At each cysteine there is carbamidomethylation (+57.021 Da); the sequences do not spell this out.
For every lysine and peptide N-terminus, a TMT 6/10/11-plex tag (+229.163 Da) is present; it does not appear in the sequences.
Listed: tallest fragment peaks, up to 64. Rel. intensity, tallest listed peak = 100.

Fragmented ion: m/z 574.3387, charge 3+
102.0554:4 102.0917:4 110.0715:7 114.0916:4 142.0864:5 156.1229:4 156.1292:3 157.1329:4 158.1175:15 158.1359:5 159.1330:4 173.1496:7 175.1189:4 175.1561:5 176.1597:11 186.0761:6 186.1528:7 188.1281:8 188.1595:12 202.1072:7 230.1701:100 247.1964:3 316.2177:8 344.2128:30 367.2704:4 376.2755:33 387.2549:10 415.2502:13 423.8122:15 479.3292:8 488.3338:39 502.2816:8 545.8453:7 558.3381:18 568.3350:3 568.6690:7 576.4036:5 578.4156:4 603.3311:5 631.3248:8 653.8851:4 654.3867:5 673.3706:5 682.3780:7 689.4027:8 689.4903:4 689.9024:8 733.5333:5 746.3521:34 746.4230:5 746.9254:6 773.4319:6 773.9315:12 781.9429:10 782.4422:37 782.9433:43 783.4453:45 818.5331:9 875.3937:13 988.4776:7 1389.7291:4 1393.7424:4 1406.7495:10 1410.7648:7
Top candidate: NASEDEIKK
P(correct): 99%
Mods: only the fixed ones
Molecular formula: C66[13C]12H132N15[15N]3O24
Monoisotopic mass: 1719.9975 Da
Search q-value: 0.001
Protein match: DnaJ homolog subfamily C member 7 (Dnajc7, Q9QYI3)
Neutral mass: 1719.994 Da
Annotated peaks: 102.0554 Imm-E, 230.1701 cleaved tag, 316.2177 a1, 344.2128 b1, 367.2704 y2²⁺, 376.2755 y1, 387.2549 a2, 415.2502 b2, 423.8122 y3²⁺, 479.3292 y4-H2O²⁺, 488.3338 y4²⁺, 502.2816 b3, 545.8453 y5²⁺, 568.3350 parent-H2O³⁺, 568.6690 parent-NH3³⁺, 603.3311 a4, 631.3248 b4, 653.8851 y7²⁺, 654.3867 y7²⁺ M+1, 673.3706 b8²⁺, 689.4027 y8²⁺, 689.9024 y8²⁺ M+1, 733.5333 y2, 746.3521 b5, 875.3937 b6, 988.4776 b7

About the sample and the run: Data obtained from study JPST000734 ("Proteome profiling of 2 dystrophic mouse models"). The sample was sourced from Mus musculus. Sample conditions: strain: C57BL/6 background; material: tibialis anterior muscle; health: mixed: healthy and Duchenne muscular dystrophy models; multiplexed genotypes: wild type, mdx, mdx52 (3 mice each); fraction: IEF fraction 64. The peptides result from digestion with trypsin. Fragmentation: HCD; instrument: Q Exactive.